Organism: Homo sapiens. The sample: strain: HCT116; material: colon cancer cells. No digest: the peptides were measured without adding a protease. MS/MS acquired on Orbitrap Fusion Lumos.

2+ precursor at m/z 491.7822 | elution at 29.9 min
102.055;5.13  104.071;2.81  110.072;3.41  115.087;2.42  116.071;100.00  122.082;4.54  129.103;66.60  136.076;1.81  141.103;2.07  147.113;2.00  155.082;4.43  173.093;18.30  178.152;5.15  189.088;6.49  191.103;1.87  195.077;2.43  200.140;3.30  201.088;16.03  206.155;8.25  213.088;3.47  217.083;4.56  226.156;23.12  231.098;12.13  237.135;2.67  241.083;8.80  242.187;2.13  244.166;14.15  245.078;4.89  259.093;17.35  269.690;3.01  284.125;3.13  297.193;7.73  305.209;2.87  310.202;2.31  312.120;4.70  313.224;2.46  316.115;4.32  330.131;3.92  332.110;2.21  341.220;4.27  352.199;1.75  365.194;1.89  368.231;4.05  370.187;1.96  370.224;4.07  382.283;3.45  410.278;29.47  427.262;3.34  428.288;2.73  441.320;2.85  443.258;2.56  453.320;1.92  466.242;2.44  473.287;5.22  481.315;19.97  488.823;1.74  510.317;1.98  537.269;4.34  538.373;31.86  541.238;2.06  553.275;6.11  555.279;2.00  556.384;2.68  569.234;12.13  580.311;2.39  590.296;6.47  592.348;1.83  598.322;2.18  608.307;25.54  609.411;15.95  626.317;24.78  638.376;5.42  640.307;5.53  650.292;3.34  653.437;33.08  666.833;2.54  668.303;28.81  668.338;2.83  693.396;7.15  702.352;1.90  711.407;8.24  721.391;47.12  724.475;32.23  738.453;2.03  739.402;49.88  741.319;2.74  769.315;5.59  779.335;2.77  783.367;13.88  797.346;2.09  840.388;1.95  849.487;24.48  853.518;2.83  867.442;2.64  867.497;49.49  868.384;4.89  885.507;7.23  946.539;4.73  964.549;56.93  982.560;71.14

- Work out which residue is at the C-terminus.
  Proline, symbol P.

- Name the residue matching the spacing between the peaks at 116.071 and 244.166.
  Gap 128.095: lysine (K), residue mass 128.095.

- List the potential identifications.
  EEAPKAIKP, probability 0.99

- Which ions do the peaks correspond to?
  y1 +P = 116.071, y2 +K = 244.166, y4 +AI = 428.288, y5 +K = 556.384, y6 +P = 653.437, y7 +A = 724.475, y8 +E = 853.518, y8++ = 427.262, b2 +EE = 259.093, b3 +A = 330.131, b5 +PK = 555.279, b6 +A = 626.317, b7 +I = 739.402, b8 +K = 867.497, y2-H2O = 226.156, y4-H2O = 410.278, b2-H2O = 241.083, b3-H2O = 312.120, b5-H2O = 537.269, b6-H2O = 608.307, b7-H2O = 721.391, b8-H2O = 849.487, a1 = 102.055, a2 = 231.098, a6 = 598.322, a7 = 711.407, prec = 982.560, internal EA-CO = 173.093, internal KA = 200.140, internal EA = 201.088, internal IK = 242.187, internal APK = 297.193, internal KAI = 313.224, internal APKA = 368.231, internal KAIK = 441.320, internal PKAIK = 538.373

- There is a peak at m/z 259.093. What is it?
  The annotation at m/z 259.093 is b2, which stands for the first 2 residues (EE), charge 1+.

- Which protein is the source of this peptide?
  Death-inducer obliterator 1 (DIDO1, Q9BTC0), residues 10 to 18.

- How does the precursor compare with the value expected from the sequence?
  We calculate m/z 491.7820, so the error is +0.4 ppm.

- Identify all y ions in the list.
  y1, y2, y4, y5, y6, y7 and y8.